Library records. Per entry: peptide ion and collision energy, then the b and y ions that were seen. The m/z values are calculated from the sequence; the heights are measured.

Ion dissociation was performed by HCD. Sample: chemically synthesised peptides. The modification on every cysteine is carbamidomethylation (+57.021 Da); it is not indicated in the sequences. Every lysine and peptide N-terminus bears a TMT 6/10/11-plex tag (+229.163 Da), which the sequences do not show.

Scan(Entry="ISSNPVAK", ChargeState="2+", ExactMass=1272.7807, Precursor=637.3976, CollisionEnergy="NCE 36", ions={343.254: (70, "b1"), 376.276: (60, "y1"), 430.286: (30, "b2"), 447.313: (58, "y2"), 517.318: (24, "b3"), 631.361: (96, "b4"), 643.434: (100, "y4"), 728.414: (9, "b5"), 757.477: (17, "y5"), 827.482: (28, "b6"), 844.509: (31, "y6"), 898.520: (24, "b7"), 931.541: (66, "y7")})

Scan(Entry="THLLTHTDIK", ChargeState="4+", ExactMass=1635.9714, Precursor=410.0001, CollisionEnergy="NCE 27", ions={234.642: (28, "b2++"), 245.184: (3, "y2++"), 291.184: (13, "b3++"), 311.522: (12, "b6+++"), 331.218: (12, "b1"), 345.205: (8, "b7+++"), 347.726: (2, "b4++"), 353.221: (3, "y4++"), 376.276: (100, "y1"), 383.547: (78, "b8+++"), 398.250: (3, "b5++"), 421.242: (2, "b9+++"), 421.750: (20, "y5++"), 436.261: (2, "y9+++"), 466.779: (8, "b6++"), 468.277: (68, "b2"), 472.274: (20, "y6++"), 489.360: (60, "y2"), 517.303: (5, "b7++"), 528.816: (33, "y7++"), 574.817: (25, "b8++"), 581.361: (8, "b3"), 585.358: (15, "y8++"), 604.387: (38, "y3"), 694.445: (7, "b4"), 705.434: (13, "y4"), 795.493: (12, "b5"), 842.493: (2, "y5")})

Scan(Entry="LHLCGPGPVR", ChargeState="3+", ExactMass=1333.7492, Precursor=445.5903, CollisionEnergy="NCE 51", ions={175.119: (25, "y1"), 240.660: (5, "b2++"), 263.161: (1, "y5++"), 274.187: (2, "y2"), 343.254: (100, "b1"), 371.240: (6, "y3"), 428.262: (14, "y4"), 480.313: (38, "b2"), 525.314: (7, "y5"), 582.336: (6, "y6"), 593.397: (2, "b3"), 742.366: (2, "y7")})

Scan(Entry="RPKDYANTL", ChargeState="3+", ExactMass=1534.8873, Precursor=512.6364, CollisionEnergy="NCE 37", ions={132.102: (24, "y1"), 193.639: (12, "b1++"), 233.150: (32, "y2"), 347.193: (2, "y3"), 386.271: (10, "b1"), 420.795: (5, "b3++"), 478.308: (100, "b4++"), 559.840: (14, "b5++"), 575.819: (3, "y8++"), 595.358: (20, "b6++"), 652.380: (63, "b7++"), 702.904: (8, "b8++"), 1150.631: (2, "y8")})

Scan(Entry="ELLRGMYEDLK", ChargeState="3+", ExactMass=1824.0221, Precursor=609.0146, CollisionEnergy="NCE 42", ions={359.213: (45, "b1"), 371.245: (21, "b4++"), 376.276: (73, "y1"), 399.755: (6, "b5++"), 465.276: (4, "b6++"), 472.297: (48, "b2"), 489.360: (100, "y2"), 546.807: (5, "b7++"), 585.381: (29, "b3"), 604.387: (41, "y3"), 611.329: (14, "b8++"), 620.831: (8, "y8++"), 668.842: (91, "b9++"), 677.374: (4, "y9++"), 725.384: (3, "b10++"), 733.429: (23, "y4"), 733.916: (14, "y10++"), 741.482: (2, "b4"), 896.493: (16, "y5"), 1027.533: (4, "y6"), 1084.555: (11, "y7"), 1336.677: (13, "b9")})

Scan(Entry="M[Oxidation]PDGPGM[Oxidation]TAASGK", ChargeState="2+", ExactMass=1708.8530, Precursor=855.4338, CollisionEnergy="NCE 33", ions={376.276: (11, "y1"), 377.206: (100, "b1"), 433.297: (26, "y2"), 520.329: (29, "y3"), 532.784: (4, "y9++"), 561.295: (9, "y10++"), 589.285: (93, "b3"), 591.366: (18, "y4"), 646.307: (11, "b4"), 662.403: (30, "y5"), 667.335: (59, "y12++"), 763.451: (16, "y6"), 1064.561: (6, "y9"), 1119.501: (4, "b9"), 1121.582: (72, "y10"), 1190.538: (3, "b10"), 1333.662: (39, "y12")})

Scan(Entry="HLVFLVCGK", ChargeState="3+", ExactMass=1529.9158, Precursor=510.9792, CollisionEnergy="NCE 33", ions={217.152: (1, "y2++"), 240.660: (3, "b2++"), 290.194: (22, "b3++"), 297.168: (26, "y3++"), 346.702: (6, "y4++"), 363.729: (61, "b4++"), 367.229: (12, "b1"), 376.276: (12, "y1"), 420.271: (13, "b5++"), 433.297: (58, "y2"), 480.313: (21, "b2"), 579.382: (46, "b3"), 593.328: (100, "y3"), 692.396: (28, "y4"), 726.450: (51, "b4"), 805.480: (3, "y5"), 839.534: (24, "b5"), 938.602: (6, "b6"), 952.549: (1, "y6")})

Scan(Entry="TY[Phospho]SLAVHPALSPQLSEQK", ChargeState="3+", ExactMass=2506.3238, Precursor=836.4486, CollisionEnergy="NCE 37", ions={331.218: (5, "b1"), 376.276: (70, "y1"), 504.334: (28, "y2"), 529.806: (11, "y7++"), 541.268: (56, "b7++"), 589.794: (16, "b8++"), 625.313: (32, "b9++"), 633.377: (18, "y3"), 661.280: (11, "b3"), 681.855: (5, "b10++"), 713.909: (5, "y11++"), 720.409: (37, "y4"), 774.364: (36, "b4"), 833.493: (28, "y5"), 845.401: (86, "b5"), 944.469: (100, "b6"), 961.552: (7, "y6"), 1058.604: (62, "y7"), 1081.528: (22, "b7"), 1145.636: (31, "y8"), 1258.720: (12, "y9"), 1329.758: (6, "y10"), 1426.810: (16, "y11")})

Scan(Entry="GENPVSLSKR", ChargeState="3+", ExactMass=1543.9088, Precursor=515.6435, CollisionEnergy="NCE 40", ions={175.119: (32, "y1"), 266.692: (2, "y2++"), 287.192: (5, "b1"), 310.208: (2, "y3++"), 366.750: (3, "y4++"), 410.266: (3, "y5++"), 416.234: (17, "b2"), 508.327: (15, "y7++"), 530.277: (100, "b3"), 565.348: (12, "y8++"), 619.409: (4, "y3"), 627.330: (4, "b4"), 629.869: (4, "y9++"), 685.906: (18, "b9++"), 726.398: (6, "b5"), 732.493: (3, "y4"), 813.430: (7, "b6"), 819.525: (15, "y5"), 918.593: (3, "y6"), 926.514: (2, "b7"), 1013.547: (2, "b8"), 1015.646: (9, "y7"), 1129.689: (1, "y8")})

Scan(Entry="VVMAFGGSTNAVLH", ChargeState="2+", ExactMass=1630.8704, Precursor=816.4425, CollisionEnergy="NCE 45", ions={156.077: (100, "y1"), 269.161: (14, "y2"), 329.239: (44, "b1"), 428.307: (42, "b2"), 559.348: (49, "b3"), 630.385: (68, "b4"), 777.453: (17, "b5"), 834.474: (11, "b6"), 891.496: (14, "b7"), 978.528: (6, "b8"), 1079.576: (1, "b9"), 1193.619: (3, "b10")})

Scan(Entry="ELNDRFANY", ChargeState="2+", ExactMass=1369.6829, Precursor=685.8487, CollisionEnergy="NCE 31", ions={182.081: (10, "y1"), 296.124: (18, "y2"), 359.213: (48, "b1"), 367.161: (3, "y3"), 429.238: (54, "b5++"), 472.297: (24, "b2"), 502.772: (13, "b6++"), 514.230: (3, "y4"), 538.290: (22, "b7++"), 586.340: (23, "b3"), 595.312: (91, "b8++"), 670.331: (100, "y5"), 701.367: (95, "b4"), 785.358: (7, "y6"), 857.468: (2, "b5"), 899.401: (13, "y7"), 1012.485: (36, "y8"), 1075.573: (2, "b7"), 1189.616: (2, "b8")})